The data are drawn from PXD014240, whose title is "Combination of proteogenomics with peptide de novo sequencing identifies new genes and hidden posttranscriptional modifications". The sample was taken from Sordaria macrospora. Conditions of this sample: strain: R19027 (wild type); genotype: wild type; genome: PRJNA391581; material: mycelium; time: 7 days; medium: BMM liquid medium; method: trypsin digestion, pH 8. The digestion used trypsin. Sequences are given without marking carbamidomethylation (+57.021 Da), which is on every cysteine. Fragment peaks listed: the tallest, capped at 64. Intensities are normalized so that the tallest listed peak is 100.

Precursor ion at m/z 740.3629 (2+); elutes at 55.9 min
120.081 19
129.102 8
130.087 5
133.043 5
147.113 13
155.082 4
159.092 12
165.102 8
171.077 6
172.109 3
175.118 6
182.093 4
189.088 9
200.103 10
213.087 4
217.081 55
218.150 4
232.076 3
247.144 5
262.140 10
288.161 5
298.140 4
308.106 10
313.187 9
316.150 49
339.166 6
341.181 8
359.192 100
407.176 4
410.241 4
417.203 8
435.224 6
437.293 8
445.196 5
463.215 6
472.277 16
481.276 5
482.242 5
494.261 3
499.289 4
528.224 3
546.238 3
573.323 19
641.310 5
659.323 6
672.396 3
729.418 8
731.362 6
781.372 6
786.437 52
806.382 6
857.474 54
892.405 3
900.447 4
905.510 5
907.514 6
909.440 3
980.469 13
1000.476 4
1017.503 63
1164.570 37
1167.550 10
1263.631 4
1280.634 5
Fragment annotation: y1 +K at 147.113, y2 +D at 262.140, y3 +P at 359.192, y4 +L at 472.277, y5 +T at 573.323, y6 +V at 672.396, y7 +G at 729.418, y8 +G at 786.437, y9 +A at 857.474, y10 +C at 1017.503, y11 +F at 1164.570, y12 +V at 1263.631, b2 +TD at 217.081, b3 +V at 316.150, b4 +F at 463.215, y1-H2O at 129.102, y1-NH3 at 130.087, y3-H2O at 341.181, y10-NH3 at 1000.476, b3-H2O at 298.140, a2 at 189.088, a4 at 435.224, prec-H2O 2+ at 731.362, internal PD at 213.087, internal CA at 232.076, internal VF at 247.144, internal FC at 308.106, internal VFC at 407.176, imm(F) at 120.081, imm(C(cam)) at 133.043
Assignment: TDVFCAGGVTLPDK
Chance of being right: 99%
Calculated monoisotopic mass: 1478.7075 Da; Precursor mass error: +2.5 ppm; Explained intensity: 75%; Backbone bonds with an ion: 12 of 13; Taxon: Sordaria macrospora